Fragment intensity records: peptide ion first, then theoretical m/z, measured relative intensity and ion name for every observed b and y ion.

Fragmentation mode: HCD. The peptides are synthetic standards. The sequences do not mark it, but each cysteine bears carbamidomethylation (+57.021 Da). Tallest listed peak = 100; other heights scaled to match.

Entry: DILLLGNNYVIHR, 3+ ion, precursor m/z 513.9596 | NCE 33
175.119 38 y1
229.118 100 b2
312.178 44 y2
342.202 49 b3
401.222 6 y6++
425.262 57 y3
455.286 12 b4
458.243 8 y7++
486.754 40 y8++
524.330 54 y4
543.296 85 y9++
599.838 30 y10++
656.380 16 y11++
687.394 32 y5
801.437 26 y6
915.480 15 y7
972.501 77 y8
1085.585 32 y9

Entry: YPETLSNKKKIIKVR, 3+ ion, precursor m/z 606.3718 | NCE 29
175.119 11 y1
261.123 17 b2
274.187 3 y2
314.729 2 y5++
378.776 7 y6++
390.166 8 b3
402.282 8 y3
442.824 7 y7++
491.214 3 b4
506.871 4 y8++
515.366 15 y4
531.285 4 b9++
563.893 5 y9++
595.332 5 b10++
604.298 2 b5
607.409 23 y10++
628.450 24 y5
651.874 3 b11++
663.951 21 y11++
714.475 76 y12++
756.545 25 y6
778.996 100 y13++
821.998 1 b14++
827.522 70 y14++
884.640 9 y7
933.468 2 b8
1012.735 2 y8
1061.563 1 b9
1213.810 3 y10

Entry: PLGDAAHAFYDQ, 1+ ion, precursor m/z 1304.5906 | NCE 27
147.076 1 y1
211.144 1 b2
262.103 2 y2
268.166 1 b3
383.193 5 b4
425.167 1 y3
454.230 4 b5
525.267 11 b6
572.235 3 y4
643.272 2 y5
662.326 79 b7
733.363 100 b8
780.331 53 y6
851.368 16 y7
880.431 76 b9
922.405 21 y8
1037.432 4 y9
1043.495 55 b10
1094.454 18 y10
1158.521 84 b11
1207.538 5 y11

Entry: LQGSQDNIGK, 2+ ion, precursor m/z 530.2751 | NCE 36
147.113 8 y1
204.134 43 y2
242.150 29 b2
299.171 2 b3
317.218 17 y3
337.677 1 y6++
431.261 18 y4
546.288 18 y5
674.347 7 y6
743.332 1 b7
761.379 10 y7
818.400 100 y8
946.459 3 y9

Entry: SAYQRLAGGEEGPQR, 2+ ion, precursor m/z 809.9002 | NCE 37
159.076 6 b2
175.119 46 y1
322.140 8 b3
400.230 8 y3
450.198 6 b4
457.252 100 y4
585.305 9 y11++
586.294 36 y5
606.299 27 b5
649.334 7 y12++
715.337 2 y6
719.383 7 b6
730.866 5 y13++
772.358 15 y7
790.421 16 b7
829.380 59 y8
847.442 11 b8
900.417 78 y9
904.464 11 b9
1013.501 64 y10
1033.506 46 b10
1162.549 51 b11
1219.570 39 b12
1444.682 11 b14